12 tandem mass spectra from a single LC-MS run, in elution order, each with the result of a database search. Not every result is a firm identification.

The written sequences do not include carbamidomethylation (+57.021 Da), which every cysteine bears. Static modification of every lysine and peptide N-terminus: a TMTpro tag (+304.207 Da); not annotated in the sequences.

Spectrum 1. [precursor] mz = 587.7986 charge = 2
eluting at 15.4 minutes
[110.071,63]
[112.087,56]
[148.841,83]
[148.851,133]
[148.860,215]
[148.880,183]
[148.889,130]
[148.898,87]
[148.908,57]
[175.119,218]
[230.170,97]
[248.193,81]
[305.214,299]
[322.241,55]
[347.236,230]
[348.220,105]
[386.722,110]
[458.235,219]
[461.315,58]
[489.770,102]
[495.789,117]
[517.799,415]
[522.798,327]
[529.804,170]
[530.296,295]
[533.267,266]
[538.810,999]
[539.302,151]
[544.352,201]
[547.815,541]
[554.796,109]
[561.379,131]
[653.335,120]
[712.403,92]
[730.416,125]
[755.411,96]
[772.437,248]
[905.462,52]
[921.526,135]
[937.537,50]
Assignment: RT[+79.9663]PSSSR - 0.95
Mods: phosphorylation on T2; Monoisotopic mass: 1173.5828 Da; Precursor error: -0.1 ppm; Bonds covered: 3 of 6; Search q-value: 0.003; Taxon: Mus musculus
Peak labels:
  538.810 precursor-H3PO4++
  305.214 whole tag
  533.267 y5+
  175.119 y1+
  544.352 b2-H3PO4+
  461.315 b1+
  112.087 immonium R-NH3

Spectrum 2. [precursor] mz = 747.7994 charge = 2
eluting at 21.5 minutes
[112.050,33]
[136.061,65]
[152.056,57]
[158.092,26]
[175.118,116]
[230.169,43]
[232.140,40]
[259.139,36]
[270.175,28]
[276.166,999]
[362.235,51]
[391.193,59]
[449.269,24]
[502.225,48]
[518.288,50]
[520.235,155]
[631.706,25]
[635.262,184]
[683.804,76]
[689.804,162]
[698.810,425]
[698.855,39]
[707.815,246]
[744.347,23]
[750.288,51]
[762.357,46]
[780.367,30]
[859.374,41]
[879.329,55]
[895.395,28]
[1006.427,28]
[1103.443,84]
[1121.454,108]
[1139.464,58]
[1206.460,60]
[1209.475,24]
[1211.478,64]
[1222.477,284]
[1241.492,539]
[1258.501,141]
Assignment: GSS[+79.9663]EDDEDTR - 0.98
Mods: phosphorylation on S3; Monoisotopic mass: 1493.5844 Da; Precursor error: -0.1 ppm; Bonds covered: 9 of 9; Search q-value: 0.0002; Taxon: Mus musculus
Peak labels:
  276.166 y2+
  698.810 precursor-H3PO4++
  635.262 y5+
  520.235 y4+
  175.118 y1+
  1121.454 b8-H3PO4+
  391.193 y3+
  879.329 y7+
  362.235 b1+
  750.288 y6+
  518.288 b3-H3PO4+
  502.225 y4-H2O+
  762.357 b5-H3PO4+
  259.139 y2-NH3+
  1006.427 b7-H3PO4+
  158.092 y1-NH3+
  449.269 b2+

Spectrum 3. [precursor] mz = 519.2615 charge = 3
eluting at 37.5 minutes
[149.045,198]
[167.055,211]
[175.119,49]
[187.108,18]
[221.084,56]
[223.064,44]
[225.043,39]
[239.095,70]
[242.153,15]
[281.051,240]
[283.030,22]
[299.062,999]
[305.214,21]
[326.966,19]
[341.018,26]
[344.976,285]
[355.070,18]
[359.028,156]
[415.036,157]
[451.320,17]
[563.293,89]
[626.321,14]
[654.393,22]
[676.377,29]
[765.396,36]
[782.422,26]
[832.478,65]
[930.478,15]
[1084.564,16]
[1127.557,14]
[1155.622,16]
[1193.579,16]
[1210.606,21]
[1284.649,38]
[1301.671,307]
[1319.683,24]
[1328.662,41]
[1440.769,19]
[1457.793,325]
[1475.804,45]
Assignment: S[+79.9663]HDRIPYQR - 0.90
Mods: phosphorylation on S1; Monoisotopic mass: 1554.7629 Da; Precursor error: -0.1 ppm; Bonds covered: 5 of 8; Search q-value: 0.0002; Taxon: Mus musculus
Peak labels:
  563.293 y4+
  832.478 y6+
  175.119 y1+
  676.377 y5+
  782.422 b4-H3PO4+
  305.214 whole tag
  1155.622 b7-H3PO4+
  1084.564 y8+
  930.478 y7-NH3+
  626.321 b3-H3PO4+

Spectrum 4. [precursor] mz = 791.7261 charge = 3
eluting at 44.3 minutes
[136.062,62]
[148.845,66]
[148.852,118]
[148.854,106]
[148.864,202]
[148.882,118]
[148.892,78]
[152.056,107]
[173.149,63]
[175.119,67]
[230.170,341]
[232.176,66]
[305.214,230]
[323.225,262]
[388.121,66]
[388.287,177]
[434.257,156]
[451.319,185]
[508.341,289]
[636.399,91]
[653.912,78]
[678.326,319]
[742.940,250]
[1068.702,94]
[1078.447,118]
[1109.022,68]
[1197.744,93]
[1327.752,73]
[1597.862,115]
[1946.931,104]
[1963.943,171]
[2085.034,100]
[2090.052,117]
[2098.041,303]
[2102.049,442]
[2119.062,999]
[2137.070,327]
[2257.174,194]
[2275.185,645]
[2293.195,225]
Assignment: EEDSS[+79.9663]EDEKQGK - 0.55 / EEDS[+79.9663]SEDEKQGK - 0.45
Taxon: Mus musculus
Peak labels, taking the likeliest candidate:
  678.326 b3+
  508.341 y2+
  305.214 whole tag
  451.319 y1+
  434.257 b1+
  1078.447 b7-H3PO4+
  1597.862 y9-H3PO4+
  1068.702 y4+
  1197.744 y5+
  636.399 y3+

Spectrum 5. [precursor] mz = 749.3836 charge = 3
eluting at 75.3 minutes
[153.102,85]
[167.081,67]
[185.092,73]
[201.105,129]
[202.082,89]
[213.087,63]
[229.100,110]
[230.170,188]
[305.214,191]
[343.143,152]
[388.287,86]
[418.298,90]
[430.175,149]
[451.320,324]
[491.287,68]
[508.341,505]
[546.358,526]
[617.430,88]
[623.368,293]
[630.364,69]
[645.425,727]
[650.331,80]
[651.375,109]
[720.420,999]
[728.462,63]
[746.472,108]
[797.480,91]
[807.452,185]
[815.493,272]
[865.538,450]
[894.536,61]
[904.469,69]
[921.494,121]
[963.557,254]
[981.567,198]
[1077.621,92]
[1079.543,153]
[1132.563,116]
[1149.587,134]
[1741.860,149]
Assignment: QLVTS[+79.9663]PSPMNSPDGK - 0.90
Mods: phosphorylation on S5; Monoisotopic mass: 2245.1311 Da; Precursor error: -0.9 ppm; Bonds covered: 10 of 14; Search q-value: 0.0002; Taxon: Mus musculus
Peak labels:
  720.420 y4+
  645.425 b3+
  546.358 b2+
  508.341 y2+
  451.320 y1+
  623.368 y3+
  815.493 b5-H3PO4+
  305.214 whole tag
  807.452 y5+
  1079.543 b7-H2O+
  343.143 int. PMN
  430.175 int. SPMN
  1149.587 y8+
  201.105 int. PM-CO
  921.494 y6+
  1132.563 y8-NH3+
  229.100 int. PM
  746.472 b4+
  202.082 int. NS
  617.430 a3+
  185.092 int. PS
  904.469 y6-NH3+
  167.081 int. PS-H2O
  213.087 int. PD
  728.462 b4-H2O+

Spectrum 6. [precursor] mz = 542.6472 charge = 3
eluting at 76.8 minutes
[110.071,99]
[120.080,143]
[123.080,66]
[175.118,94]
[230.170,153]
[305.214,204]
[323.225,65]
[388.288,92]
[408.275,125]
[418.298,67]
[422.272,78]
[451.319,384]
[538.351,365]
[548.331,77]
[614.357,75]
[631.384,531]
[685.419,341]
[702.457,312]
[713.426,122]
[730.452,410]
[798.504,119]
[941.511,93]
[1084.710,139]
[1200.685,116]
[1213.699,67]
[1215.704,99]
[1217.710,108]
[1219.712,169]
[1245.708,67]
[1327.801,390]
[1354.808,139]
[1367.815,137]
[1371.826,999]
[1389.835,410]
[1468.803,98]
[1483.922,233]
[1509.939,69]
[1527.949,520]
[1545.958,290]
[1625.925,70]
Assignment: RTS[+79.9663]VLFSK - 0.70 / RT[+79.9663]SVLFSK - 0.30
Taxon: Mus musculus
Peak labels, taking the likeliest candidate:
  631.384 b3-H3PO4+
  730.452 b4-H3PO4+
  451.319 y1+
  538.351 y2+
  685.419 y3+
  305.214 whole tag
  120.080 immonium F
  798.504 y4+
  941.511 b5+
  422.272 b5-H3PO4++
  1625.925 precursor+

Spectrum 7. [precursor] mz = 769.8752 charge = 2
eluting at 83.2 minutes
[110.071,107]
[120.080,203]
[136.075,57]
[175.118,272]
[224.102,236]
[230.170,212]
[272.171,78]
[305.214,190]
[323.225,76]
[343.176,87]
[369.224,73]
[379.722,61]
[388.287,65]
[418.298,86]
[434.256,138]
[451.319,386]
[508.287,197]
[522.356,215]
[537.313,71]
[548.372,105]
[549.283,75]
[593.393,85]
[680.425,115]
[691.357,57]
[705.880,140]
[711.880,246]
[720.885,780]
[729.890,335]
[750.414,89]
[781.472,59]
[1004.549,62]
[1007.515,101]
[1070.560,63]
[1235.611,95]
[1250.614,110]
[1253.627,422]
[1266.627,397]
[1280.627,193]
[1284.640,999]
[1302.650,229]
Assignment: ETSS[+79.9663]LESFVR - 0.40 / ETS[+79.9663]SLESFVR - 0.30 / ET[+79.9663]SSLESFVR - 0.20
Taxon: Mus musculus
Peak labels, taking the likeliest candidate:
  720.885 precursor-H3PO4++
  175.118 y1+
  120.080 immonium F
  508.287 y4+
  305.214 whole tag
  434.256 b1+
  1007.515 y9-H3PO4+
  750.414 y6+
  691.357 b4-H3PO4+

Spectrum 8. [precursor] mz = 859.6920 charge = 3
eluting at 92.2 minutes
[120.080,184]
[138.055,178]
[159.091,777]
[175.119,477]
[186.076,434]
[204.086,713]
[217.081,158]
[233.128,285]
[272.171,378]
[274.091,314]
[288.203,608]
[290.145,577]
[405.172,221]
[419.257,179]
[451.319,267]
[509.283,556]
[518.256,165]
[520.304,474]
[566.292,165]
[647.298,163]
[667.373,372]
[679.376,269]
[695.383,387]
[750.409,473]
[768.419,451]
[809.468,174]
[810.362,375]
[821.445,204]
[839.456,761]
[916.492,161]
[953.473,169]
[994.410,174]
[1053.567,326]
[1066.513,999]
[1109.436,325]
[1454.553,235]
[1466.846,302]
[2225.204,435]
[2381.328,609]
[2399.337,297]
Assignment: NTFTAWSEEDS[+79.9663]DYEIDDR - 0.98
Mods: phosphorylation on S11; Monoisotopic mass: 2576.0553 Da; Precursor error: -0.4 ppm; Bonds covered: 11 of 17; Taxon: Mus musculus
Peak labels:
  159.091 immonium W
  839.456 b5+
  290.145 y2+
  175.119 y1+
  520.304 b2+
  750.409 b4-H2O+
  768.419 b4+
  810.362 y6+
  667.373 b3+
  1109.436 y9-H3PO4+
  1454.553 y12-H3PO4+
  405.172 y3+
  821.445 b5-H2O+
  120.080 immonium F
  419.257 b1+
  994.410 y8-H3PO4+
  518.256 y4+
  647.298 y5+
  217.081 int. SE

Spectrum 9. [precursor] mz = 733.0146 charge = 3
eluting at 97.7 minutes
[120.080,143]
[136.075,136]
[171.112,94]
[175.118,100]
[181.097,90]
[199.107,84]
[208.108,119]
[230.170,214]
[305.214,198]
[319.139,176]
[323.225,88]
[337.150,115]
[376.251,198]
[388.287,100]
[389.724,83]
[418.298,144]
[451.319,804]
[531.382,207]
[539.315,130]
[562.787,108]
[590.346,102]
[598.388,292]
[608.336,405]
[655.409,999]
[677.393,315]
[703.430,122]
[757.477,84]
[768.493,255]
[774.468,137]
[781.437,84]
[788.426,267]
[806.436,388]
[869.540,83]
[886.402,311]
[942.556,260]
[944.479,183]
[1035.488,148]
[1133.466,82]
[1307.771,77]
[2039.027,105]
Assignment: AYS[+79.9663]PTCS[+79.9663]PTLGFK - 0.90 / AYS[+79.9663]PT[+79.9663]CSPTLGFK - 0.05
Mods: phosphorylation on S3 and phosphorylation on S7; Monoisotopic mass: 2196.0225 Da; Precursor error: -0.2 ppm; Bonds covered: 7 of 12; Taxon: Mus musculus
Peak labels, taking the likeliest candidate:
  655.409 y3+
  451.319 y1+
  608.336 b3-H3PO4+
  806.436 b5-H3PO4+
  886.402 b5-H2O+
  598.388 y2+
  768.493 y4+
  305.214 whole tag
  376.251 b1+
  120.080 immonium F
  136.075 immonium Y
  539.315 b2+
  171.112 int. LG
  181.097 int. PT-H2O
  199.107 int. PT
  869.540 y5+
  1133.466 b7-H3PO4+

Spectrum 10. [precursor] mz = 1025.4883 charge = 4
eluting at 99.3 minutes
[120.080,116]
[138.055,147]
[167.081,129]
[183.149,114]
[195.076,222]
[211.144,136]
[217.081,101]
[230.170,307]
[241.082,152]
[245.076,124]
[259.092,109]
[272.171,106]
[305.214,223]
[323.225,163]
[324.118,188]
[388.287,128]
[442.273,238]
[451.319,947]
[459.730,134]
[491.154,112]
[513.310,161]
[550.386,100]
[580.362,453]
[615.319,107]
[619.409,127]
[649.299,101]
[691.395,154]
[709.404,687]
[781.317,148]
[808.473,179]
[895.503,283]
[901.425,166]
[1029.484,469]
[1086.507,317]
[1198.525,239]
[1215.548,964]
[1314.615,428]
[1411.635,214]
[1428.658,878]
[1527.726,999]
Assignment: HACNNQGEVNVPS[+79.9663]PELDCPLLSETSASVEEK - 0.55 / HACNNQGEVNVPSPELDCPLLSETS[+79.9663]ASVEEK - 0.15 / HACNNQGEVNVPSPELDCPLLS[+79.9663]ETSASVEEK - 0.10 / HACNNQGEVNVPSPELDCPLLSET[+79.9663]SASVEEK - 0.10
Taxon: Mus musculus
Peak labels, taking the likeliest candidate:
  1527.726 b11+
  1215.548 b8+
  451.319 y1+
  1428.658 b10+
  709.404 y3+
  1029.484 b6+
  580.362 y2+
  1314.615 b9+
  1086.507 b7+
  895.503 y5+
  1198.525 b8-NH3+
  442.273 b1+
  305.214 whole tag
  1411.635 b10-NH3+
  808.473 y4+
  901.425 b5+
  513.310 b2+
  691.395 y3-H2O+
  241.082 int. EE-H2O
  211.144 int. PL
  183.149 int. PL-CO
  491.154 int. PS[+79.9663]PE
  259.092 int. EE
  649.299 b9-NH3++
  217.081 int. SE

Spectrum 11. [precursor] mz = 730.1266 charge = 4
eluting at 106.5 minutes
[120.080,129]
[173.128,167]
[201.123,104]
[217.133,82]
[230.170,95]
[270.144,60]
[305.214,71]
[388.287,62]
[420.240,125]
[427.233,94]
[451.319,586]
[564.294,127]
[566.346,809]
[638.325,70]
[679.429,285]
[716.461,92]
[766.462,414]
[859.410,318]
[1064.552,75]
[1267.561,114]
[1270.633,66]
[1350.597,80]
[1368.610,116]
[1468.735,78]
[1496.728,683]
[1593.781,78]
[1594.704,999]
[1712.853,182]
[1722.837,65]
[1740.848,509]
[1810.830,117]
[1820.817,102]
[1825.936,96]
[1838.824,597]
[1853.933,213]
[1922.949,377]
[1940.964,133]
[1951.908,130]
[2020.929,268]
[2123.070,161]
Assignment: DSGPES[+79.9663]PGRTPEPFLSLSLDK - 0.98
Mods: phosphorylation on S6; Monoisotopic mass: 2916.4767 Da; Precursor error: +0.2 ppm; Bonds covered: 12 of 20; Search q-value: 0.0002; Taxon: Mus musculus
Peak labels:
  1594.704 b12+
  566.346 y2+
  1496.728 b12-H3PO4+
  1838.824 b14+
  451.319 y1+
  1740.848 b14-H3PO4+
  766.462 y4+
  859.410 b6-H3PO4+
  679.429 y3+
  2020.929 b16-H2O+
  1853.933 b15-H3PO4+
  173.128 int. LS-CO
  1940.964 b16-H3PO4+
  1951.908 b15+
  120.080 immonium F
  564.294 b3+
  420.240 b1+
  1810.830 a14+
  1368.610 b10+
  1267.561 b9+
  201.123 int. LS
  1820.817 b14-H2O+
  1350.597 b10-H2O+
  1593.781 b13-H3PO4+
  1064.552 y16++
  305.214 whole tag
  638.325 int. PGRTPE
  1270.633 b10-H3PO4+

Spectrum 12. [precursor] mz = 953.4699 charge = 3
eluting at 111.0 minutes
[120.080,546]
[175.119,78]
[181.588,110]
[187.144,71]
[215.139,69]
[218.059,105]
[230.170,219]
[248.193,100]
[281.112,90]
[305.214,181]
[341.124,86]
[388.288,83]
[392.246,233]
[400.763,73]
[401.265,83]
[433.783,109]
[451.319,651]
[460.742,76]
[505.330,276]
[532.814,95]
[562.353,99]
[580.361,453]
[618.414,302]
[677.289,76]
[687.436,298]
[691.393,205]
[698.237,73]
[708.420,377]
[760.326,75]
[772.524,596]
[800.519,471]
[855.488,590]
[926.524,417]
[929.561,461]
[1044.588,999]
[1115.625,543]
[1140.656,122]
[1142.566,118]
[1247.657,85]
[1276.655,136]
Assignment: SLIS[+79.9663]IEDACGCGATLAFQEK - 0.99
Mods: phosphorylation on S4; Monoisotopic mass: 2857.3888 Da; Precursor error: -0.3 ppm; Bonds covered: 10 of 19; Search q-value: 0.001; Taxon: Mus musculus
Peak labels:
  1044.588 b7-H3PO4+
  451.319 y1+
  855.488 y4+
  120.080 immonium F
  1115.625 b8-H3PO4+
  800.519 b5-H3PO4+
  929.561 b6-H3PO4+
  580.361 y2+
  926.524 y5+
  708.420 y3+
  618.414 b3+
  687.436 b4-H3PO4+
  505.330 b2+
  392.246 b1+
  691.393 y3-NH3+
  305.214 whole tag
  1140.656 y7+
  1142.566 b7+
  218.059 int. CG
  562.353 y2-H2O+
  187.144 int. TL-CO
  215.139 int. TL

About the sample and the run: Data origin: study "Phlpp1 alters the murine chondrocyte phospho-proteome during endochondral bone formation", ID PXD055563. The sample was prepared from Mus musculus. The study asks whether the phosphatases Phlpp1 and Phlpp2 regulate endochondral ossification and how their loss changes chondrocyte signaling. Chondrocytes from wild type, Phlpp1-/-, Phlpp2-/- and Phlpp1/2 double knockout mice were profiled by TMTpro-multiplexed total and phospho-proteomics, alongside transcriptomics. Sample conditions: material: chondrocytes; extract: phosphopeptide enriched (Fe-NTA); fraction: 11. Peptides were produced with trypsin as the protease. Measurements were performed with Orbitrap Fusion Lumos as the instrument.